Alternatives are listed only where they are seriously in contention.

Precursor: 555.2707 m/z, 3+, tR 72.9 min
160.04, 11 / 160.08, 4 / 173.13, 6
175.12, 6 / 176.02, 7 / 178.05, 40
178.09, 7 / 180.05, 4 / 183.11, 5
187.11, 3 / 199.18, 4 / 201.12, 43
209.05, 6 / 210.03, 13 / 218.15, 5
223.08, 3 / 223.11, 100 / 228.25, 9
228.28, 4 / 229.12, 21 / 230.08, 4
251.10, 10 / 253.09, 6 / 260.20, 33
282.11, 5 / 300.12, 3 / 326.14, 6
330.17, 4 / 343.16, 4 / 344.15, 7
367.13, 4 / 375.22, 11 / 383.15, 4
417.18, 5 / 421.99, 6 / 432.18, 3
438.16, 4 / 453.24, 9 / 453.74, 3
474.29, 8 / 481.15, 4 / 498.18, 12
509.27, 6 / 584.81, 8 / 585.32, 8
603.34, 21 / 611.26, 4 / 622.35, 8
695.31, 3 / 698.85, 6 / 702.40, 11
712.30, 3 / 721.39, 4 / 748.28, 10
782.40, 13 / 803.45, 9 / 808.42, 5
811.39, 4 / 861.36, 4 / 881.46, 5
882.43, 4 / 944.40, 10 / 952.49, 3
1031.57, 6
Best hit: SYMNHDLTVEVDLK
Chance of being right: 99%
Lower-ranked matches: n/a
PTMs: none
Precursor mass error: -1.2 ppm
Bond coverage: 9 of 13
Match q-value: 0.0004
Neutral mass: 1662.790 Da
Residues whose order the peaks leave open: S1-Y2, M3-N4, H5-D6, L13-K14
Labelled peaks: 173.13 = int(TV-CO), 183.11 = int(TV-H2O), 201.12 = int(TV), 223.11 = a2, 229.12 = int(DL), 251.10 = b2, 253.09 = int(HD), 260.20 = y2, 326.14 = int(EVD-H2O), 330.17 = int(DLT), 344.15 = int(EVD), 367.13 = int(NHD), 375.22 = y3, 383.15 = int(MNH), 474.29 = y4, 498.18 = int(MNHD), 584.81 = y10^2, 585.32 = y5-H2O, 603.34 = y5, 698.85 = y12-NH3^2, 702.40 = y6, 748.28 = b6, 803.45 = y7, 861.36 = b7, 944.40 = b8-H2O

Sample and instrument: Species: Temnothorax nylanderi. Protease: trypsin. Fragmentation: HCD; instrument: Q Exactive HF.